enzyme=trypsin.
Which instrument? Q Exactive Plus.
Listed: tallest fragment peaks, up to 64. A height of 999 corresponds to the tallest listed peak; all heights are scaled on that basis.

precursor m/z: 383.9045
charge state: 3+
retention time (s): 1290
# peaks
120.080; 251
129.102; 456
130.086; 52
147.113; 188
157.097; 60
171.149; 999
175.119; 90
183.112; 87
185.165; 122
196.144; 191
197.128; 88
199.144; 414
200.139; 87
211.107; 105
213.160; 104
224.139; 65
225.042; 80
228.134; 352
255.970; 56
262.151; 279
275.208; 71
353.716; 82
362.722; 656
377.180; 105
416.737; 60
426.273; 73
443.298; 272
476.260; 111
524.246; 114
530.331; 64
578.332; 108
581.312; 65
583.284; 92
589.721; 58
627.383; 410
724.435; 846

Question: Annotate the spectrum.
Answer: 147.113 [y1]; 275.208 [y2]; 443.298 [y4]; 530.331 [y5]; 627.383 [y6]; 724.435 [y7]; 362.722 [y7²⁺]; 199.144 [b2]; 426.273 [b4]; 129.102 [y1-H2O]; 130.086 [y1-NH3]; 353.716 [y7-H2O²⁺]; 171.149 [a2]; 185.165 [VL-CO internal]; 200.139 [AK internal]; 213.160 [VL internal]; 228.134 [LN internal]; 578.332 [PPSPAK internal]

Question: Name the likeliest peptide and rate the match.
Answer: VVLNPPSPAKK - 0.99

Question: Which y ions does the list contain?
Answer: y1, y2, y4, y5, y6 and y7.

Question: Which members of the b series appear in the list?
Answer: b2 and b4.